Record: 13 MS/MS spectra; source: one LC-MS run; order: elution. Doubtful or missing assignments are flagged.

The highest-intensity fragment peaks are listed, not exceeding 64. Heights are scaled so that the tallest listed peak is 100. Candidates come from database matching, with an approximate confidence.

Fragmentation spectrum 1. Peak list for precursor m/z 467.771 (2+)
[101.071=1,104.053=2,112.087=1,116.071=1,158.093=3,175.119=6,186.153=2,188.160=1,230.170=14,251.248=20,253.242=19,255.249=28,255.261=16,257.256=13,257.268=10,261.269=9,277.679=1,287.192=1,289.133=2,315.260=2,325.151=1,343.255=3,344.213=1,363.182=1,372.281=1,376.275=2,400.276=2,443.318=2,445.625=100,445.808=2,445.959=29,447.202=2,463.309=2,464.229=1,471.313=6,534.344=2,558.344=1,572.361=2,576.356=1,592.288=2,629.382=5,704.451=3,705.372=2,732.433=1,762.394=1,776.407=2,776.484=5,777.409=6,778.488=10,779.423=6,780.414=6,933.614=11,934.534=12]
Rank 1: none found

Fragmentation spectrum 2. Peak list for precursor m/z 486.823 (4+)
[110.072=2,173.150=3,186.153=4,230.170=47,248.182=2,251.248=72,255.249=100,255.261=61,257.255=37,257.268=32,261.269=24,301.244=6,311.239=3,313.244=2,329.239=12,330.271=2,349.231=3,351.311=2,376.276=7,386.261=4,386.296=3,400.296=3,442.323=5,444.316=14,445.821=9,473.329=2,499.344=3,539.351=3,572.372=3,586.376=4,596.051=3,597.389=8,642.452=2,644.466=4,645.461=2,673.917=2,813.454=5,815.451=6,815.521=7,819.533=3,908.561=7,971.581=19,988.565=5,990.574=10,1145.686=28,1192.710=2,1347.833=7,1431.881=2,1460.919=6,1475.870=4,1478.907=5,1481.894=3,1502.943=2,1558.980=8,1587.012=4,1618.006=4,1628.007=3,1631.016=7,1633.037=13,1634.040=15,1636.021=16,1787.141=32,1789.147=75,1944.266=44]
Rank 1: (+229.16)-VIK(+229.16)PEEGK(+229.16)K(+229.16)
Conf.: low, 50%
Peak labels: intact tag = 230.170, precursor = 1944.266, y6 = 1145.686, b1 = 329.239, y1 = 376.276, a1 = 301.244, b2 = 442.323, y8^3 = 539.351, b3^2 = 400.296, y7 = 1502.943

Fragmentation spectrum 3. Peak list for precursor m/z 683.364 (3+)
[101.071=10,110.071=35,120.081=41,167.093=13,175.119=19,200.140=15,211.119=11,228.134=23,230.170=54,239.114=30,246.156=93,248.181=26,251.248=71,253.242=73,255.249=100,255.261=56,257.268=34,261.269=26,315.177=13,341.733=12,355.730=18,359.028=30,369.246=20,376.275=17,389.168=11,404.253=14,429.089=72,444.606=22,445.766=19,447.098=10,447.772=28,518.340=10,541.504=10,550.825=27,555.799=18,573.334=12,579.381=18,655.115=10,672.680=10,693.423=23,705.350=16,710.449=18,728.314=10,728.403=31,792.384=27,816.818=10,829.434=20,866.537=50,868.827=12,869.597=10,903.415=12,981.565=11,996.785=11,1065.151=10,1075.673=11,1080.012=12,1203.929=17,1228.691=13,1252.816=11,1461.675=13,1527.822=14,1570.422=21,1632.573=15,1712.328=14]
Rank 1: (+229.16)-RPLNPSSFQSSSGIDAR
Conf.: high, 98%
Cleavages seen: 8 of 16
Protein: ERO1-like protein alpha (A0A3Q2DTG1)
Peak labels: y2 = 246.156, intact tag = 230.170, F immonium = 120.081, b6^2 = 447.772, y8 = 792.384, b4-NH3 = 693.423, y1 = 175.119, b4 = 710.449, b4^2 = 355.730, b3-NH3 = 579.381, y7 = 705.350, b5^2 = 404.253, y9-NH3 = 903.415, b7 = 981.565, Q immonium = 101.071

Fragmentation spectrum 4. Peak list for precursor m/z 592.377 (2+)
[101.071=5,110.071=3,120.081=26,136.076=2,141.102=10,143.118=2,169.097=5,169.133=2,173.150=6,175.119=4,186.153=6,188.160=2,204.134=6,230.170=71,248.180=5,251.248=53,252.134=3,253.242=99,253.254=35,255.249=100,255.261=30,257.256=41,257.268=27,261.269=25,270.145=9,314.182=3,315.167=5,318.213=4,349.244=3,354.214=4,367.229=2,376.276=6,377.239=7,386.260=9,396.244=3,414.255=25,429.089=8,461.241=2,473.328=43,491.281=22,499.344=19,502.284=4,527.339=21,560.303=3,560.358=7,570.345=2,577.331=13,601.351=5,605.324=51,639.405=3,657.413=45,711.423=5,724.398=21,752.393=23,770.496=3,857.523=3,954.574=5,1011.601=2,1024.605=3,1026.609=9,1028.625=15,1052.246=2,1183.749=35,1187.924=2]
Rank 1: (+229.16)-PSLPSPK(+229.16)
Conf.: fairly high, 95%
Cleavages seen: 6 of 6
Protein: Cystathionine beta-synthase (A0A3Q2D3F5)
Peak labels: intact tag = 230.170, y4 = 657.413, y2 = 473.328, precursor = 1183.749, b2 = 414.255, b3 = 527.339, a3 = 499.344, a2 = 386.260, y3 = 560.358, y5-NH3^2 = 377.239, y1 = 376.276, b5 = 711.423, y5 = 770.496, y6 = 857.523, y4-H2O = 639.405, b2-H2O = 396.244

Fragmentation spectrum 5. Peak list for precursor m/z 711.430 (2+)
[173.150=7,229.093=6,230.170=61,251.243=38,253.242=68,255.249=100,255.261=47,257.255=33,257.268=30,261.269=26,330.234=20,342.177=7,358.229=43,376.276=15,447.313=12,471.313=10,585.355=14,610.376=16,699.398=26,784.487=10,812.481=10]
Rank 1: (+229.16)-QINNIYAK(+229.16)
Conf.: high, 98%
Cleavages seen: 7 of 7
Protein: ATP-dependent Clp protease proteolytic subunit (A0A3Q2CE19)
Peak labels: intact tag = 230.170, b1 = 358.229, b4 = 699.398, a1 = 330.234, y3 = 610.376, y1 = 376.276, b3 = 585.355, y2 = 447.313, b5 = 812.481, b2 = 471.313, a5 = 784.487, internal-INN = 342.177

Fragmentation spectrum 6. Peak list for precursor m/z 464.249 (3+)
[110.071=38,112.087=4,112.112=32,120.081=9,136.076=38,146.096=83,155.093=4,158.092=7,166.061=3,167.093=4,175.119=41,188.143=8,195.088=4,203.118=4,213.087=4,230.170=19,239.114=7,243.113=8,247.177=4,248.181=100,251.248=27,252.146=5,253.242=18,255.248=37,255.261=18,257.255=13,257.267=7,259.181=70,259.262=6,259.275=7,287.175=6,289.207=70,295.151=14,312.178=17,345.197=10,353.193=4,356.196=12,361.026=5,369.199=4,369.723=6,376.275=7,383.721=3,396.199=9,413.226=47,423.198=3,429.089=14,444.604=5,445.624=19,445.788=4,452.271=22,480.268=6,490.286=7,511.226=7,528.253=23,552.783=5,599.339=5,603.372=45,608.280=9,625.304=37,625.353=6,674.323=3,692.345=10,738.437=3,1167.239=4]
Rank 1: unidentified

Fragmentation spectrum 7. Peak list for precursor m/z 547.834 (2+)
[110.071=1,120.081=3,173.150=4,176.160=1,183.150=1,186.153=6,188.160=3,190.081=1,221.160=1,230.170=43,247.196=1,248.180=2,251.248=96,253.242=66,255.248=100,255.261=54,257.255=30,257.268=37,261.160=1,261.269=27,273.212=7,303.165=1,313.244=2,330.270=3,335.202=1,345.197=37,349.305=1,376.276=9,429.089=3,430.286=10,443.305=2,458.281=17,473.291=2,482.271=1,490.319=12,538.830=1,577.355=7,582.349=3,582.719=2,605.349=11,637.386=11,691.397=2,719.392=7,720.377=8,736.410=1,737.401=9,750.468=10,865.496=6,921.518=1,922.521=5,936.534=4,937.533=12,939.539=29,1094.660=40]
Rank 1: no confident match

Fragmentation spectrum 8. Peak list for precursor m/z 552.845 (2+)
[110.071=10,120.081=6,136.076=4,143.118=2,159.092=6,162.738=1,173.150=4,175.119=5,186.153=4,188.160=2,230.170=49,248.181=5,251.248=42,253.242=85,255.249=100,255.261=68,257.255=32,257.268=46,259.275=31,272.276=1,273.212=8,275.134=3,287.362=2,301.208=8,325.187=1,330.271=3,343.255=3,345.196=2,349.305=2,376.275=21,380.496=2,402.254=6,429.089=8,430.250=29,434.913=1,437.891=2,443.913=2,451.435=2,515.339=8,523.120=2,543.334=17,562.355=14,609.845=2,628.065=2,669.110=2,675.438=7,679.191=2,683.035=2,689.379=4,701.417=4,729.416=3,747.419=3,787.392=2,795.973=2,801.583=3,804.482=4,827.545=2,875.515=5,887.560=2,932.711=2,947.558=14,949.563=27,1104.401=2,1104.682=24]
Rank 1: unidentified

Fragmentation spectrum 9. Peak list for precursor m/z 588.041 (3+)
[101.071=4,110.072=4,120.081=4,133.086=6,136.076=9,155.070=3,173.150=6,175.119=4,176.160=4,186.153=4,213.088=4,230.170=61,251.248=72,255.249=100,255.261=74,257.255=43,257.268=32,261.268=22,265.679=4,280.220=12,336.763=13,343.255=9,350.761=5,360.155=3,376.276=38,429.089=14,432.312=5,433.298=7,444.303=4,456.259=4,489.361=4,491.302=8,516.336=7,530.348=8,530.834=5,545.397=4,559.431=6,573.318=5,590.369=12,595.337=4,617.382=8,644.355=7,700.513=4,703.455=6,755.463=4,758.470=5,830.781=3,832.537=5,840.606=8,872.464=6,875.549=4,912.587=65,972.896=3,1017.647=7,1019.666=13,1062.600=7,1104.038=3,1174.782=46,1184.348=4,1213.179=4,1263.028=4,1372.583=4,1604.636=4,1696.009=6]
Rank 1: (+229.16)-K(+229.16)LPDFLVDK(+229.16)
Conf.: fairly high, 85%
Cleavages seen: 6 of 8
Protein: Apoptosis inhibitor 5 (A0A3Q2DYM0)
Peak labels: b4 = 912.587, intact tag = 230.170, y1 = 376.276, y3 = 590.369, y2 = 491.302, y7 = 1062.600, a1 = 559.431, y4 = 703.455, b2^2 = 350.761, F immonium = 120.081, b2 = 700.513

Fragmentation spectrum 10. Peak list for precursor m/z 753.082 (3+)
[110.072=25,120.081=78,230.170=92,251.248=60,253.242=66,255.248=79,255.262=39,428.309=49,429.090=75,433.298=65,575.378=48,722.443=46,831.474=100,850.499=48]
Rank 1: (+229.16)-VVFFQSQDFVPSVDGK(+229.16)
Conf.: fairly high, 90%
Cleavages seen: 6 of 15
Peak labels: y6 = 831.474, intact tag = 230.170, F immonium = 120.081, y2 = 433.298, b2 = 428.309, b3 = 575.378, b5 = 850.499, b4 = 722.443

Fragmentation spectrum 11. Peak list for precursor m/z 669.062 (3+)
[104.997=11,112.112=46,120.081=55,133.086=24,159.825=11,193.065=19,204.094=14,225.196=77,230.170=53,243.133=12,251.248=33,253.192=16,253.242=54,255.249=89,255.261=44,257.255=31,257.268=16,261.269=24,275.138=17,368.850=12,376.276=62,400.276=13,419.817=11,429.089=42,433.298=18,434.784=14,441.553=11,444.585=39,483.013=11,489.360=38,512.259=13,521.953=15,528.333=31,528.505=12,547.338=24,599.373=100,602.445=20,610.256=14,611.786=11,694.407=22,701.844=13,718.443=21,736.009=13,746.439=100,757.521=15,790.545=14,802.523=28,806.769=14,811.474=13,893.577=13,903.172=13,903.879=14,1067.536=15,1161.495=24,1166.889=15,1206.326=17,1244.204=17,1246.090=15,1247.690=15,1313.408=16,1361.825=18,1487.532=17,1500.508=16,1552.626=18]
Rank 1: (+229.16)-AVQAFLEGSAAEILK(+229.16)
Conf.: fairly high, 95%
Cleavages seen: 8 of 14
Protein: Spermatogenesis associated serine rich 2 (A0A3Q2CS62)
Peak labels: b5 = 746.439, b4 = 599.373, y1 = 376.276, F immonium = 120.081, intact tag = 230.170, y2 = 489.360, b3 = 528.333, y5 = 802.523, a5 = 718.443, y3 = 602.445, b2 = 400.276

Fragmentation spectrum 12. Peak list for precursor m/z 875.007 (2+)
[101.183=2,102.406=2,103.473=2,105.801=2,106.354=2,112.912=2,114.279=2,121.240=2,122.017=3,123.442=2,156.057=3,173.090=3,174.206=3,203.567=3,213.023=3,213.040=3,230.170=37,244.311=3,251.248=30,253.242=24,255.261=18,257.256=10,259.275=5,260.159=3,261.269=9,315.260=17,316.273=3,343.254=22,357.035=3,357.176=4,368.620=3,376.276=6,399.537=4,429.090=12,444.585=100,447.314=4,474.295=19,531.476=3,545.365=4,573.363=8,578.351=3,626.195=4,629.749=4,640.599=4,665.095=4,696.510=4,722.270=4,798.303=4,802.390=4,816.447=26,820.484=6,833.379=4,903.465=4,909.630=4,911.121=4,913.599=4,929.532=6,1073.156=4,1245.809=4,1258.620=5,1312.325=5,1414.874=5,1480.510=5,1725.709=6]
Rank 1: (+229.16)-LMVQDLLEMAK(+229.16)
Conf.: fairly high, 95%
Cleavages seen: 8 of 10
Protein: Vitellogenin domain-containing protein (A0A3Q2C9I7)
Peak labels: intact tag = 230.170, b5 = 816.447, b1 = 343.254, b2 = 474.295, a1 = 315.260, b3 = 573.363, b6 = 929.532, y5 = 820.484, y1 = 376.276, a3 = 545.365, y2 = 447.314, internal-QDL = 357.176, y3 = 578.351

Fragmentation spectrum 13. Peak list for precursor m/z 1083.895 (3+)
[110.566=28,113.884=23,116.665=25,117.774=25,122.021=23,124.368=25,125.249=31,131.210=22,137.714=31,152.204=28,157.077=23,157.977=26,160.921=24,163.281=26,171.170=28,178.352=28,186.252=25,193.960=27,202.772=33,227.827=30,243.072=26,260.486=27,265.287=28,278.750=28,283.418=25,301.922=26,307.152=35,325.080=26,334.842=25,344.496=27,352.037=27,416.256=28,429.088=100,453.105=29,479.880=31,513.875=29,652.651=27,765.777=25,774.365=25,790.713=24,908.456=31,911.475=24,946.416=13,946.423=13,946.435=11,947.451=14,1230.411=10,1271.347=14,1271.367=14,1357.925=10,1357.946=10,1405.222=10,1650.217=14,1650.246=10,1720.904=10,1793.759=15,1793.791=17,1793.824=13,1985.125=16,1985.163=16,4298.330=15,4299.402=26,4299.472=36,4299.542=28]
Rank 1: no confident match

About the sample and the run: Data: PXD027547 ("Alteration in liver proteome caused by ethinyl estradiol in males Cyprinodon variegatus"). The sample was obtained from Cyprinodon variegatus. Experimental condition: run type: fraction series; material: liver; sex: male; TMT mix: 5 ethinyl estradiol 100 ng/L pools and 5 solvent control (DMSO) pools; time: 7 days exposure. Proteins were subjected to digestion with trypsin. Instrument = LTQ Orbitrap Elite.